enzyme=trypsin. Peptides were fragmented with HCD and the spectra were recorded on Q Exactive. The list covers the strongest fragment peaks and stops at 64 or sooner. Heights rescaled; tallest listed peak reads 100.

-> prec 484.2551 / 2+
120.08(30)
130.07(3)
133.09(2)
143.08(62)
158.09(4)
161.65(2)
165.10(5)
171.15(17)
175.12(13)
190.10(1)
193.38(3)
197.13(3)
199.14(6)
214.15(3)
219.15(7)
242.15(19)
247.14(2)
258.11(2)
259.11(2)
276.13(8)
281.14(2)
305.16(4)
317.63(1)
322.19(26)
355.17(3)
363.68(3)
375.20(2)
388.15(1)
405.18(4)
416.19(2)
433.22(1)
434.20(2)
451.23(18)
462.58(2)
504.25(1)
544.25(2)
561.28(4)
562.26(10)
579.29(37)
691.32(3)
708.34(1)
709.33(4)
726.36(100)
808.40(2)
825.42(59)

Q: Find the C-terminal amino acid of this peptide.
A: Arginine, written R.

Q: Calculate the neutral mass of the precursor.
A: Neutral mass: 966.496 Da; formula: (m/z − 1.00728) × 2.

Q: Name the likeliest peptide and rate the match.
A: [Carbamyl]-VVFQEFR
How sure: 0.85
Competing matches: anything else (prob. 0.15)

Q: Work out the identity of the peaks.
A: 120.08 (immonium F), 143.08 (b(1)+), 158.09 (y(1)-NH3+), 175.12 (y(1)+), 214.15 (a(2)+), 219.15 (internal VF-CO), 242.15 (b(2)+), 247.14 (internal VF), 258.11 (internal QE), 276.13 (internal FQ), 281.14 (y(4)-H2O++), 305.16 (y(2)-NH3+), 322.19 (y(2)+), 355.17 (y(5)-NH3++), 363.68 (y(5)++), 375.20 (internal VFQ), 405.18 (internal FQE), 433.22 (y(3)-H2O+), 434.20 (y(3)-NH3+), 451.23 (y(3)+), 504.25 (internal VFQE), 561.28 (y(4)-H2O+), 562.26 (y(4)-NH3+), 579.29 (y(4)+), 708.34 (y(5)-H2O+), 709.33 (y(5)-NH3+), 726.36 (y(5)+), 808.40 (y(6)-NH3+), 825.42 (y(6)+)

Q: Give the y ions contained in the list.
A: y1, y2, y3, y4, y5 and y6.

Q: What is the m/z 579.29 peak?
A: m/z 579.29: y(4)+, the last 4 residues (QEFR), charge 1+.